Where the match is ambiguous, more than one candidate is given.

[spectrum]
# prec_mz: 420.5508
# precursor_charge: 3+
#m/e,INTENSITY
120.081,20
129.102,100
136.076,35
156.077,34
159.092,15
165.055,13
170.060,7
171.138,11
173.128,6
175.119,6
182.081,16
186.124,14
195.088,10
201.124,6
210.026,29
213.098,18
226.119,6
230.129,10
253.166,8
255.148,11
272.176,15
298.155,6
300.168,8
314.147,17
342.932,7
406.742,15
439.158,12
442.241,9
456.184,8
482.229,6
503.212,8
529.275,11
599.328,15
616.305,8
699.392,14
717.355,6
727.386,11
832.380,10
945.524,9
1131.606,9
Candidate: KWIDTSSKTGH [secure, 99%]
Modified residues: none | Precursor mass error: -0.0 ppm | Explained intensity: 25% | Bond coverage: 8 of 10 | Measured neutral mass: 1258.631 Da | Peptide ends: one end was not made by the enzyme
Interpreted peaks: y1 156.077 | W immonium 159.092 | y2-H2O 195.088 | y2 213.098 | b2-NH3 298.155 | y3 314.147 | y4 442.241 | y5 529.275 | y6 616.305 | y7 717.355 | y8 832.380

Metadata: The sample derives from Caenorhabditis elegans. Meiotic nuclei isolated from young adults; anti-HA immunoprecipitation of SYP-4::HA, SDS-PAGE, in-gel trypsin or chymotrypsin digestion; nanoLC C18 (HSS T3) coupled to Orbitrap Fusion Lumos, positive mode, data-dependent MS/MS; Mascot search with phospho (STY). Sample conditions: strain: syp-4::ha(ie29); gfp::cosa-1(meIs8); genotype: HA-tagged SYP-4, GFP-tagged COSA-1; material: meiotic nuclei from germline; time: young adult (48 hours after L1); medium: peptone-enriched nematode growth medium with E. coli OP50; treatment: bait: anti-HA antibody (SYP-4::HA); extract: anti-HA immunoprecipitation, in-gel digestion. The protease used was chymotrypsin.